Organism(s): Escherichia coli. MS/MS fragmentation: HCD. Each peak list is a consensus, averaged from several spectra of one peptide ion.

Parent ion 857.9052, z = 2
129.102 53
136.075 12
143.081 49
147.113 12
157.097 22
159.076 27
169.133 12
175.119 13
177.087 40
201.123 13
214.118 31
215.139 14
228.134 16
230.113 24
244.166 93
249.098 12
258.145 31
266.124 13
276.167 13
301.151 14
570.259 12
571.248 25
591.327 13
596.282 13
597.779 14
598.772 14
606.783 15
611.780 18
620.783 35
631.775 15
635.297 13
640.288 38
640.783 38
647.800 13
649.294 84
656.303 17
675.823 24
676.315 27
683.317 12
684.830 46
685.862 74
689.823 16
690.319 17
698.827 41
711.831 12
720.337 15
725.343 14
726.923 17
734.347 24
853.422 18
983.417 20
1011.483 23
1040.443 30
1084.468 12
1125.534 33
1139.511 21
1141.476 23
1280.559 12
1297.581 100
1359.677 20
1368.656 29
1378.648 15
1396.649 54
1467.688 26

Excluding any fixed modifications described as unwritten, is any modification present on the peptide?
None to report.

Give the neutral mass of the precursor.
1713.796 Da, which is the difference m/z − 1.00728 multiplied by 2.

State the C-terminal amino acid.
S, that is, serine.

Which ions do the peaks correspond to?
- y2 +AS, 177.087
- b2 +GV, 157.097
- b3 +T, 258.145
- b6 +PVH, 591.327
- b8 +FD, 853.422
- b10 +SA, 1011.483
- b11 +N, 1125.534
- b12(2+) +D, 620.783
- b13 +G, 1297.581
- b13(2+), 649.294
- b14 +V, 1396.649
- b14(2+), 698.827
- b15 +A, 1467.688
- b15(2+), 734.347
- y2-H2O, 159.076
- y3-H2O, 230.113
- y4-H2O, 301.151
- y15-H2O(2+), 720.337
- b12-H2O(2+), 611.780
- b13-NH3, 1280.559
- b13-H2O(2+), 640.288
- b13-NH3(2+), 640.783
- b14-H2O, 1378.648
- b14-H2O(2+), 689.823
- b14-NH3(2+), 690.319
- b15-H2O(2+), 725.343
- a2, 129.102
- a14, 1368.656
- int AA, 143.081
- int VT, 201.123
- int AAA, 214.118
- int GVA, 228.134
- int PVHFD, 596.282
- int PVHFDS, 683.317

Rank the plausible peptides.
{"GVTPVHFDSANDGVAAAS": "near certain, 99%"}

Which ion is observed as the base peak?
m/z 1297.581, ion b13, the first 13 residues (GVTPVHFDSANDG), charge 1+.

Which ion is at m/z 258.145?
What appears at m/z 258.145 is b3, namely the first 3 residues (GVT), charge 1+.

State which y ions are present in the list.
y2.